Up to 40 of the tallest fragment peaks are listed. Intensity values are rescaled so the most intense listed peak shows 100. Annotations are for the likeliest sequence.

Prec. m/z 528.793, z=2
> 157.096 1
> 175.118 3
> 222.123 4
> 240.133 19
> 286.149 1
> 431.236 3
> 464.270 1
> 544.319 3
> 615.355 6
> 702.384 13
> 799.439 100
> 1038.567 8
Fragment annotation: 175.118 [y1+], 240.133 [b2-H2O+], 286.149 [y2-NH3+], 431.236 [y3+], 464.270 [y8++], 544.319 [y4+], 615.355 [y5+], 702.384 [y6+], 799.439 [y7+]
Match: EKPSAIQQR (almost certain, 99%)
Calculated mass: 1055.5724 Da
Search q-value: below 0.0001
Stretches of unproven order: none

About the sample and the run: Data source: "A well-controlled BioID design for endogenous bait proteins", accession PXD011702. The sample derives from Homo sapiens. Recorded for this sample: strain: HCT116; material: cells; treatment: doxorubicin and biotin; dose: doxorubicin 1 µM; biotin 50 µM; time: 24 h; medium: McCoy's 5A with dialyzed FBS; extract: streptavidin enrichment of biotinylated proteins. The proteins had been digested by trypsin. The spectra were recorded on Q Exactive. Charge deconvolution was applied to those fragments whose charge was readable.